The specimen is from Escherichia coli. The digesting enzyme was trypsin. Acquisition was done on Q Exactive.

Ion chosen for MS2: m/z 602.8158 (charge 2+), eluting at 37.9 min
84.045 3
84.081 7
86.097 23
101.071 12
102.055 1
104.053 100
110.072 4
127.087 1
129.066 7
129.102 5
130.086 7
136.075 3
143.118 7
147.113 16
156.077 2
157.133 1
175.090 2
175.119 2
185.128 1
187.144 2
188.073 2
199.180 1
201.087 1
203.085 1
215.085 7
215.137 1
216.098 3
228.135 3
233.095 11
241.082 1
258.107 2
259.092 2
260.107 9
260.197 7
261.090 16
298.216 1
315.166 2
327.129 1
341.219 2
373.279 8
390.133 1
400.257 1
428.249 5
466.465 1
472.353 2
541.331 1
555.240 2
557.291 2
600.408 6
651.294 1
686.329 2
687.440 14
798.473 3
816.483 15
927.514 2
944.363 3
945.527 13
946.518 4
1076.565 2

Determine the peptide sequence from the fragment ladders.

A neutral mass of 1203.617 Da follows from the precursor at m/z 602.8158 with charge 2+.

Start at 19.018 (water plus a proton) and follow the y series from the C-terminus:
y1 147.113: +128.095 = K
y2 260.197: +113.084 = L/I
y3 373.279: +113.082 = L/I
y4 472.353: +99.074 = V
y ion 600.408: +128.055 = possibly Q, or A + G (order not shown)
y ion 687.440: +87.032 = S
y ion 816.483: +129.043 = E
y ion 945.527: +129.044 = E
y ion 1076.565: +131.038 = M
Taking the last y ion from MH+ leaves 128.06 = possibly Q, or A + G (order not shown)

b series (read from the N-terminus; start 1.007, a proton):
b ion 129.066: +128.059 = possibly Q, or A + G (order not shown)
b ion 260.107: +131.041 = M

So far the sequence reads [128.059]MEES[128.055]VLLK, with masses in place of the unread parts. Leu and Ile weigh the same, so both are written L.

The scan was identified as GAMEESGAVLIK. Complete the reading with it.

The gap of 128.059 is GA, calculated 128.059.
The gap of 128.055 is GA, calculated 128.059.
Peptide mass: 1203.617 Da (calculated).

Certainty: almost certain
Identified fragments: 147.113 -> y1, 260.197 -> y2, 373.279 -> y3, 472.353 -> y4, 600.408 -> y6, 687.440 -> y7, 816.483 -> y8, 945.527 -> y9, 1076.565 -> y10, 129.066 -> b2, 260.107 -> b3, 129.102 -> y1-18, 130.086 -> y1-17, 798.473 -> y8-18, 927.514 -> y9-18, 101.071 -> a2, 175.090 -> internal AM-28, 203.085 -> internal AM, 216.098 -> internal SGA, 228.135 -> internal GAV, 233.095 -> internal ME-28, 241.082 -> internal EE-18, 259.092 -> internal EE, 261.090 -> internal ME, 315.166 -> internal SGAV, 341.219 -> internal GAVL, 390.133 -> internal MEE, 84.045 -> E-18 immonium, 84.081 -> K-17 immonium, 86.097 -> L/I immonium, 102.055 -> E immonium, 104.053 -> M immonium